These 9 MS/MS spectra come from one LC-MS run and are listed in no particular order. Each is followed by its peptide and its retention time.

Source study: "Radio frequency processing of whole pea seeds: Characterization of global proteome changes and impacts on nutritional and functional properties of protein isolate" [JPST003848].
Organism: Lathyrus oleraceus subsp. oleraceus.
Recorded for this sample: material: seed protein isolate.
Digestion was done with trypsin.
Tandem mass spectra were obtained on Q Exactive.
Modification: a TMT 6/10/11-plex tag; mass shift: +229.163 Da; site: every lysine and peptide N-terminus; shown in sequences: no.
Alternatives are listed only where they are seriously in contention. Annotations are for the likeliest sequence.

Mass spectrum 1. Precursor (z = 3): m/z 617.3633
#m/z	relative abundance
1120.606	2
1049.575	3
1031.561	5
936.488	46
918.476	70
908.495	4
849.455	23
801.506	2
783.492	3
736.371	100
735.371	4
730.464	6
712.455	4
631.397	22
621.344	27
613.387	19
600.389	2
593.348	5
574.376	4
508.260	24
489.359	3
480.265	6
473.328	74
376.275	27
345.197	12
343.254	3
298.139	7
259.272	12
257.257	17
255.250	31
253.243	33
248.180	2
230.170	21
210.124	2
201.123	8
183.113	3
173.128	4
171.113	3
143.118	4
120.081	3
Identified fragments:
m/z 376.275: y1 +K
m/z 473.328: y2 +P
m/z 574.376: y3 +T
m/z 631.397: y4 +G
m/z 730.464: y5 +V
m/z 801.506: y6 +A
m/z 345.197: b1 +D
m/z 508.260: b2 +Y
m/z 621.344: b3 +I
m/z 736.371: b4 +D
m/z 849.455: b5 +I
m/z 936.488: b6 +S
m/z 1049.575: b7 +I
m/z 1120.606: b8 +A
m/z 613.387: y4-H2O
m/z 712.455: y5-H2O
m/z 783.492: y6-H2O
m/z 918.476: b6-H2O
m/z 1031.561: b7-H2O
m/z 480.265: a2
m/z 593.348: a3
m/z 908.495: a6
m/z 143.118: AV-CO internal
m/z 171.113: AV internal
m/z 173.128: IS-CO internal
m/z 183.113: IS-H2O internal
m/z 201.123: IS internal
m/z 230.170: intact tag
Leading candidate: DYIDISIAVGTPK (very high)
RT: 70.7 min

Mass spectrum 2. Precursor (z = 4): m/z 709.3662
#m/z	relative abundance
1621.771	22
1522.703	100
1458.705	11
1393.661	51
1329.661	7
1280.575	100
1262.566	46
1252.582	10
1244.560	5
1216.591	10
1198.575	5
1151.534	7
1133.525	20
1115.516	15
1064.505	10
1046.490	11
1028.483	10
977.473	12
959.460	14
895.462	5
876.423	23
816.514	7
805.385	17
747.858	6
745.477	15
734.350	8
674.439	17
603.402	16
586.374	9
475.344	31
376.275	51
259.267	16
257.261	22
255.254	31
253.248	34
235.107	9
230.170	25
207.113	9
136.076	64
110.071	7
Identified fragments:
m/z 376.275: y1 +K
m/z 475.344: y2 +V
m/z 603.402: y3 +Q
m/z 674.439: y4 +A
m/z 745.477: y5 +A
m/z 816.514: y6 +A
m/z 734.350: b4
m/z 805.385: b5 +A
m/z 876.423: b6 +A
m/z 977.473: b7 +T
m/z 1064.505: b8 +S
m/z 1151.534: b9 +S
m/z 1280.575: b10 +E
m/z 1393.661: b11 +L
m/z 1522.703: b12 +E
m/z 1621.771: b13 +V
m/z 586.374: y3-NH3
m/z 959.460: b7-H2O
m/z 1046.490: b8-H2O
m/z 1133.525: b9-H2O
m/z 1262.566: b10-H2O
m/z 1329.661: b11-CH4SO
m/z 1458.705: b12-CH4SO
m/z 1252.582: a10
m/z 207.113: YA-CO internal
m/z 235.107: YA internal
m/z 110.071: imm. H
m/z 136.076: imm. Y
m/z 230.170: intact tag
Leading candidate: YM(ox)HGAATSSELEVYAYAAAQVK (very high)
RT: 60.5 min

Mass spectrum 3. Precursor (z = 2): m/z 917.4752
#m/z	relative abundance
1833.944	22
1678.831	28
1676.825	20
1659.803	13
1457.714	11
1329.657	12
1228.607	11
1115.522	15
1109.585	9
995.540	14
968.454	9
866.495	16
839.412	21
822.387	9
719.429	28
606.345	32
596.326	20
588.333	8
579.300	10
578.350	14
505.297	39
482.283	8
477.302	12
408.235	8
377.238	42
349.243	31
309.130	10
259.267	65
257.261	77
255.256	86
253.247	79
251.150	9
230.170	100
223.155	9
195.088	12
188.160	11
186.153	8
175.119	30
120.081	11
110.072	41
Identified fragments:
m/z 175.119: y1 +R
m/z 482.283: y4 +GHI
m/z 596.326: y5 +N
m/z 839.412: y7 +NE
m/z 968.454: y8 +E
m/z 1115.522: y9 +F
m/z 1228.607: y10 +L
m/z 1329.657: y11 +T
m/z 1457.714: y12 +Q
m/z 377.238: b1 +F
m/z 505.297: b2 +Q
m/z 606.345: b3 +T
m/z 719.429: b4 +L
m/z 866.495: b5 +F
m/z 995.540: b6 +E
m/z 1109.585: b7 +N
m/z 408.235: y3-NH3
m/z 579.300: y5-NH3
m/z 822.387: y7-NH3
m/z 588.333: b3-H2O
m/z 349.243: a1
m/z 477.302: a2
m/z 578.350: a3
m/z 1833.944: prec
m/z 195.088: GH internal
m/z 223.155: HI-CO internal
m/z 251.150: HI internal
m/z 309.130: NGH internal
m/z 110.072: imm. H
m/z 120.081: imm. F
m/z 230.170: intact tag
Leading candidate: FQTLFENENGHIR (very high)
RT: 50.8 min

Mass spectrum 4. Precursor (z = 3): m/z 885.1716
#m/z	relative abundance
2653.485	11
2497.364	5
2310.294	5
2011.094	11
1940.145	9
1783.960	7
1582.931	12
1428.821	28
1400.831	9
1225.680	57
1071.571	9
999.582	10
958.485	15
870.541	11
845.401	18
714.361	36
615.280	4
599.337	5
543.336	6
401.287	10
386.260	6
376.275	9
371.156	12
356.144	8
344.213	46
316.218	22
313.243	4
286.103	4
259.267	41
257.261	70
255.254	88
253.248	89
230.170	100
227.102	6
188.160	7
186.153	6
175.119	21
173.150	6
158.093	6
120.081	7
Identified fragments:
m/z 175.119: y1 +R
m/z 401.287: y3 +LI
m/z 870.541: y7
m/z 999.582: y8 +E
m/z 1225.680: y10 +PE
m/z 1582.931: y11 +K
m/z 1940.145: y14 +MLL
m/z 2310.294: y18
m/z 344.213: b1 +N
m/z 599.337: b4 +PSA
m/z 714.361: b5 +D
m/z 845.401: b6 +M
m/z 958.485: b7 +L
m/z 1071.571: b8 +L
m/z 1428.821: b9 +K
m/z 1783.960: b12 +PEE
m/z 2011.094: b14 +LN
m/z 158.093: y1-NH3
m/z 316.218: a1
m/z 1400.831: a9
m/z 2653.485: prec
m/z 227.102: PE internal
m/z 356.144: PEE internal
m/z 371.156: PSAD internal
m/z 615.280: PSADML internal
m/z 230.170: intact tag
Leading candidate: NPSADMLLKPEELNLELIR (very high)
RT: 76.8 min

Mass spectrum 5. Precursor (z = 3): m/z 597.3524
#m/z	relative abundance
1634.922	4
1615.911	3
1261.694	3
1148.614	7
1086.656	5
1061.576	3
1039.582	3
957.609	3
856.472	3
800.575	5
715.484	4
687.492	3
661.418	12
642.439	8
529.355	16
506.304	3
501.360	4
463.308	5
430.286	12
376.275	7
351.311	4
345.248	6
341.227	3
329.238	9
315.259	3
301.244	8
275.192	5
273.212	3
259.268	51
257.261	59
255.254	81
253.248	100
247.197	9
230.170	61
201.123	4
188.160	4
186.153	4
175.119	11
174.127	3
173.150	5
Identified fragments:
m/z 175.119: y1 +R
m/z 661.418: y3 +KE
m/z 1061.576: y7
m/z 1148.614: y8 +S
m/z 1261.694: y9 +I
m/z 329.238: b1 +V
m/z 430.286: b2 +T
m/z 529.355: b3 +V
m/z 642.439: b4 +I
m/z 856.472: y5-NH3
m/z 301.244: a1
m/z 501.360: a3
m/z 230.170: intact tag
Leading candidate: VTVISTSPDKER (very high)
RT: 39.3 min

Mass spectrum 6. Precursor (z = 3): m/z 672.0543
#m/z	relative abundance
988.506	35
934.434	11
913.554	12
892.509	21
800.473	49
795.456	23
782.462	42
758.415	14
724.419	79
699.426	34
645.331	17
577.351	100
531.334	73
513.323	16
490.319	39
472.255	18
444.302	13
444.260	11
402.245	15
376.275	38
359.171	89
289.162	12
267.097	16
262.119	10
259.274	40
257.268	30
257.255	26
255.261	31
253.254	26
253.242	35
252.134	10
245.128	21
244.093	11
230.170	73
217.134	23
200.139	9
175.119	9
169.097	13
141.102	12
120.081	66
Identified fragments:
m/z 175.119: y1 +R
m/z 289.162: y3 +GG
m/z 402.245: y4 +I
m/z 645.331: y6 +NE
m/z 758.415: y7 +L
m/z 988.506: y9 +TE
m/z 444.302: b2 +TL
m/z 531.334: b3 +S
m/z 699.426: b5 +PA
m/z 800.473: b6 +T
m/z 913.554: b7 +L
m/z 513.323: b3-H2O
m/z 782.462: b6-H2O
m/z 230.170: intact tag
Leading candidate: TLSPATLLTELNEIGGR (very high)
RT: 88.0 min

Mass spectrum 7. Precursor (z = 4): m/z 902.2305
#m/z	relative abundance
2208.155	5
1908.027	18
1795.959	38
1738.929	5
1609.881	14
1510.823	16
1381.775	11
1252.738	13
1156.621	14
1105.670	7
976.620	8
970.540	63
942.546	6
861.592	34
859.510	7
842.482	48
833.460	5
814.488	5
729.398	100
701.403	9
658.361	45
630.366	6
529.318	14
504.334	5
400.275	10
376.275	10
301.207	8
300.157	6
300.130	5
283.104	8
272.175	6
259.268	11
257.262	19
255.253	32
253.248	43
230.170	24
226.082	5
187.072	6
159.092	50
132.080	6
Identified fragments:
m/z 376.275: y1 +K
m/z 504.334: y2 +Q
m/z 861.592: y3 +K
m/z 976.620: y4 +D
m/z 1105.670: y5 +E
m/z 1252.738: y6 +F
m/z 1381.775: y7 +E
m/z 1510.823: y8 +E
m/z 1609.881: y9 +V
m/z 1738.929: y10 +E
m/z 1795.959: y11 +G
m/z 2208.155: y15
m/z 301.207: b1 +A
m/z 400.275: b2 +V
m/z 529.318: b3 +E
m/z 658.361: b4 +E
m/z 729.398: b5 +A
m/z 842.482: b6 +I
m/z 970.540: b7 +Q
m/z 1156.621: b8 +W
m/z 630.366: a4
m/z 701.403: a5
m/z 814.488: a6
m/z 942.546: a7
m/z 187.072: EG internal
m/z 300.130: GNQ internal
m/z 300.157: LEG internal
m/z 159.092: imm. W
m/z 230.170: intact tag
Leading candidate: AVEEAIQWLEGNQLGEVEEFEDKQK (very high)
RT: 88.1 min

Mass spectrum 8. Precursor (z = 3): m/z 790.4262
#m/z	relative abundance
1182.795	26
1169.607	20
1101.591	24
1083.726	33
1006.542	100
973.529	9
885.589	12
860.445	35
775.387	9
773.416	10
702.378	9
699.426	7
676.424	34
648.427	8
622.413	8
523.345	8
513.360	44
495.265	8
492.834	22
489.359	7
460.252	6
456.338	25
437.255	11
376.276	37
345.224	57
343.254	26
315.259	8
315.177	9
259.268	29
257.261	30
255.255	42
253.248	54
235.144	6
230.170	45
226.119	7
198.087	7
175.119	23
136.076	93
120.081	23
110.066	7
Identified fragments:
m/z 175.119: y1 +R
m/z 345.224: y3 +GL
m/z 460.252: y4 +D
m/z 702.378: y6 +IE
m/z 773.416: y7 +A
m/z 860.445: y8 +S
m/z 973.529: y9 +I
m/z 1101.591: y11 +GA
m/z 343.254: b1 +L
m/z 456.338: b2 +I
m/z 513.360: b3 +G
m/z 676.424: b4 +Y
m/z 1006.542: b7 +NTD
m/z 1169.607: b8 +Y
m/z 315.259: a1
m/z 648.427: a4
m/z 136.076: imm. Y
m/z 230.170: intact tag
Leading candidate: LIGYNTDYVGAISAIEDGLR (very high)
RT: 87.6 min

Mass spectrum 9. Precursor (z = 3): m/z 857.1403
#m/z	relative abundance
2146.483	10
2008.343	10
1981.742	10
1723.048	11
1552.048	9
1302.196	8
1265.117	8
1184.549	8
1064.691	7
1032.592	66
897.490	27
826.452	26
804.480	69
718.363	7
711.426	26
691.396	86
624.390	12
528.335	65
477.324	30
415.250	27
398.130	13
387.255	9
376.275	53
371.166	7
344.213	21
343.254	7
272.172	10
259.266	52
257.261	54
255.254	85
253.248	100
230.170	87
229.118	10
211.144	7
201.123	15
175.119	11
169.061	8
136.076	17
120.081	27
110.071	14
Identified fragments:
m/z 376.275: y1 +K
m/z 477.324: y2 +T
m/z 624.390: y3 +F
m/z 711.426: y4 +S
m/z 826.452: y5 +D
m/z 897.490: y6 +A
m/z 344.213: b1 +N
m/z 415.250: b2 +A
m/z 528.335: b3 +L
m/z 691.396: b4 +Y
m/z 804.480: b5 +L
m/z 1032.592: b7 +ID
m/z 387.255: a2
m/z 201.123: ID-CO internal
m/z 229.118: ID internal
m/z 120.081: imm. F
m/z 136.076: imm. Y
m/z 230.170: intact tag
Leading candidate: NALYLIDIGQNDLADSFTK (very high)
RT: 87.3 min